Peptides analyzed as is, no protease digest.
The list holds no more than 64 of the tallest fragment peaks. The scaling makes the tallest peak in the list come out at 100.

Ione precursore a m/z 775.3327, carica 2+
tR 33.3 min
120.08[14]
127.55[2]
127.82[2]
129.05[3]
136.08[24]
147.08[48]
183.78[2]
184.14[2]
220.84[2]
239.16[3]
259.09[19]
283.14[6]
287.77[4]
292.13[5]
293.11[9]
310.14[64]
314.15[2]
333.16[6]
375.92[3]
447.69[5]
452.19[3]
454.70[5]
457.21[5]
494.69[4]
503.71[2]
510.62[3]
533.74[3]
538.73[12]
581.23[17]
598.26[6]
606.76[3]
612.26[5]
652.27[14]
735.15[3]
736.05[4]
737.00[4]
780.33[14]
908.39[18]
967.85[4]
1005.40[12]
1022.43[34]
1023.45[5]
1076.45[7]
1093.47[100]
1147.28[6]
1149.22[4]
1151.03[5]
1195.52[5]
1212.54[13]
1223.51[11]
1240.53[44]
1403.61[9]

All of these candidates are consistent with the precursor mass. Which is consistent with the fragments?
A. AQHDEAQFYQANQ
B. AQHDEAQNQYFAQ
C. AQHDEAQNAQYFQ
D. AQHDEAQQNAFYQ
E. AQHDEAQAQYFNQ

Answer: D, AQHDEAQQNAFYQ. b and y ions with a match: 6 for A, 8 for B, 9 for C, 13 for D and 6 for E.

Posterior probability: 0.99
Explained peaks:
120.08,immonium F
136.08,immonium Y
147.08,y1
292.13,y2-H2O
293.11,y2-NH3
310.14,y2
314.15,internal QNA
333.16,internal NAF
452.19,b4
454.70,b8++
457.21,y3
538.73,b10-NH3++
581.23,b5
612.26,b11-NH3++
652.27,b6
780.33,b7
908.39,b8
1005.40,b9-NH3
1022.43,b9
1076.45,b10-NH3
1093.47,b10
1195.52,y10-H2O
1212.54,a11
1223.51,b11-NH3
1240.53,b11
1403.61,b12